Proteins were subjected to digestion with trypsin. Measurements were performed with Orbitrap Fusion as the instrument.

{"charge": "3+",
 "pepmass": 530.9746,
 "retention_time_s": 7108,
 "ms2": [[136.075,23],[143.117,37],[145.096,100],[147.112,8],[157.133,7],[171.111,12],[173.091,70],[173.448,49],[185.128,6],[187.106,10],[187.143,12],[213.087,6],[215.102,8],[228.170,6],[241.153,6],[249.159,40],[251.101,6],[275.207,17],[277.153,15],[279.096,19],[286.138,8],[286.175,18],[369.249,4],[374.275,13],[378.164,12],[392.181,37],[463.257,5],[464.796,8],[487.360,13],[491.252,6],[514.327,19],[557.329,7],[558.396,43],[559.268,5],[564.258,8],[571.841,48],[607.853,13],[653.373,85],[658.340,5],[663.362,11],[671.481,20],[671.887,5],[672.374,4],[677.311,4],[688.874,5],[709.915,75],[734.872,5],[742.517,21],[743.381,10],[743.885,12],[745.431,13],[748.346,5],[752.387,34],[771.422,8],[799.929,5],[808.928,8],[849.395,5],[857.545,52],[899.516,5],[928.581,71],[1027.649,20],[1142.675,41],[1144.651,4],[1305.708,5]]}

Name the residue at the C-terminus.
Lysine, K.

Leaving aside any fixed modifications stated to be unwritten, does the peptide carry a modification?
No, there is none to report.

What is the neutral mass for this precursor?
1589.902 Da, obtained as 3 × (m/z − 1.00728).

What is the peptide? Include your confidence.
TALYDVADAIALVKK (0.99)

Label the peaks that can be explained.
147.112 y1 +K, 275.207 y2 +K, 374.275 y3 +V, 487.360 y4 +L, 558.396 y5 +A, 671.481 y6 +I, 742.517 y7 +A, 857.545 y8 +D, 928.581 y9 +A, 464.796 y9++, 1027.649 y10 +V, 514.327 y10++, 1142.675 y11 +D, 571.841 y11++, 653.373 y12++ +Y, 709.915 y13++ +L, 745.431 y14++ +A, 173.091 b2 +TA, 286.175 b3 +L, 849.395 b8, 145.096 a2, 143.117 internal-VA-CO, 157.133 internal-AL-CO, 171.111 internal-VA, 185.128 internal-AL, 187.106 internal-DV-CO, 215.102 internal-DV, 228.170 internal-VK, 249.159 internal-LY-CO, 251.101 internal-YD-CO, 277.153 internal-LY, 279.096 internal-YD, 286.138 internal-DVA, 369.249 internal-AIAL, 378.164 internal-YDV, 392.181 internal-LYD, 491.252 internal-LYDV, 136.075 Y immonium

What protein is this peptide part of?
Large ribosomal subunit protein uL1 (rplA, A0A3E2V0V4, Enterocloster citroniae), residues 17 to 31 (not unique: other genes encoding it, 1).

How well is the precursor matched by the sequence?
That is an error of -0.6 ppm, since the calculated m/z is 530.9749.